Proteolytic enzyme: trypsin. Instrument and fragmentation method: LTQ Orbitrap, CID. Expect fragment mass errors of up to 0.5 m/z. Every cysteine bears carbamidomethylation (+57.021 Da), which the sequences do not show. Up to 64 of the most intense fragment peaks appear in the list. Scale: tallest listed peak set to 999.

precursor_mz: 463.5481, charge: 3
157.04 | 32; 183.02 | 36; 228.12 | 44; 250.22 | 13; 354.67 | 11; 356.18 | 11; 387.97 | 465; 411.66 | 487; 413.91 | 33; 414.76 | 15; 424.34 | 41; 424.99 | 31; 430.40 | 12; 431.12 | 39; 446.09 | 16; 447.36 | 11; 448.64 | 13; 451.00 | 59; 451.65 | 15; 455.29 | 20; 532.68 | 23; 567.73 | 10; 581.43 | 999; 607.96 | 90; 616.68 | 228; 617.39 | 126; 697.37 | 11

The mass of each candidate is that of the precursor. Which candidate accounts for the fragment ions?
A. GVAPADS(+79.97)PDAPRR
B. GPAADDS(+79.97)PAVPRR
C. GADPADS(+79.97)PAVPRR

A, that is, GVAPADS(+79.97)PDAPRR. The counts of b and y ions that match are 8 for A, 2 for B and 1 for C.

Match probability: 99%
Explained peaks: y10 2+ = 581.43 | y11 3+ = 411.66 | y10 3+ or b8 2+ = 387.97 | y11 2+ = 616.68 | b12 2+ or y11-H2O 2+ = 607.96 | b3 = 228.12